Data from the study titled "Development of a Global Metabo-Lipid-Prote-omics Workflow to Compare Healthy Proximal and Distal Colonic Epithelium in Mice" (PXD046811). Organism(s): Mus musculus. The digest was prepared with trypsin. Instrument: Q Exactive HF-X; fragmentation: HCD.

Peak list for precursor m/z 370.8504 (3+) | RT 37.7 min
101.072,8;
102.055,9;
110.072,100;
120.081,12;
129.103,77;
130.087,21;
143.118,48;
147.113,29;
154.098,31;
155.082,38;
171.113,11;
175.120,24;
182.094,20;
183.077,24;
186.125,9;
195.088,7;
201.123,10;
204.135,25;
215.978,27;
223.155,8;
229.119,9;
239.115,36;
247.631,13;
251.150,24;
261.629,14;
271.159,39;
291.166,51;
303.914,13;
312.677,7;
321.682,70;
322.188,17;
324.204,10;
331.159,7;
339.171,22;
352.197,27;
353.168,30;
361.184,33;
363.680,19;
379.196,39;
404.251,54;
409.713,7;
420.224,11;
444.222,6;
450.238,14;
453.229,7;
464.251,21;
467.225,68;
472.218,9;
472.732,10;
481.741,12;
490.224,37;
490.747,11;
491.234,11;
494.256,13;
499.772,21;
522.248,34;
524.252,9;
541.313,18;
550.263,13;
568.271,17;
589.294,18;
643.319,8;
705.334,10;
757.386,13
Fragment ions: 102.055 is imm E, 110.072 is imm H, 175.120 is y(1), 261.629 is b(4) 2+, 361.184 is y(3), 363.680 is y(6) 2+, 420.224 is y(7) 2+, 472.218 is y(4)-H2O, 490.224 is y(4), 494.256 is a(4), 522.248 is b(4), 589.294 is y(5)
Likeliest peptide: C(pyrocam)KLHVEGER
ID confidence: likely, 75%
Competing matches: none of these (long shot, 25%)